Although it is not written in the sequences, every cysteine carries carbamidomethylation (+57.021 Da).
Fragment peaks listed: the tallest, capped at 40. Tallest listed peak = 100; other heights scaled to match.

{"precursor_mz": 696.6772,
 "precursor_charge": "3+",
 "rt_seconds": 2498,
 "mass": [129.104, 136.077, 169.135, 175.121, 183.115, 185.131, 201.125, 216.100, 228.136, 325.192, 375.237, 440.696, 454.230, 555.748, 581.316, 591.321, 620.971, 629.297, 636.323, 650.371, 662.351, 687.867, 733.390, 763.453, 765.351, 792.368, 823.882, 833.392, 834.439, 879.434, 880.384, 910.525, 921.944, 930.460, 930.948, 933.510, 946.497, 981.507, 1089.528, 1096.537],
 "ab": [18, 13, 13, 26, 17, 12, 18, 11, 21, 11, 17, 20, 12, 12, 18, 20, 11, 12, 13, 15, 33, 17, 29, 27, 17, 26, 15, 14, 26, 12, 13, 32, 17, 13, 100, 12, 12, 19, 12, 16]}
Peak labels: y17(2+) 930.948; y6 662.351; y7 733.390; y8 834.439; y1 175.121; b3 228.136; y5 591.321; y9 981.507; int LS 201.125; y17-H2O(2+) 921.944; int LS-H2O 183.115; y3 375.237; y10 1096.537; y15-H2O(2+) 823.882; y17(3+) 620.971; int QS 216.100; b4 325.192
Rank 1: GAVPVQSHSEN[+0.9840]FTAATDLSR
Conf.: 95%
Alternatives: GAVPVQ[+0.9840]SHSENFTAATDLSR, probability 5%
The site of the modification is ambiguous.
Theoretical neutral mass: 2086.9920 Da; Error: +8.5 ppm; Share of listed intensity explained: 53%; Source protein: Tumor necrosis factor receptor superfamily member 19 (TNFRSF19, Q9NS68); Taxon: Homo sapiens; Order taken from the database: G1-V3, V5-E10, T16-D17, L18-S19

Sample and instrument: Species of origin: Homo sapiens. Fragmentation was done with HCD.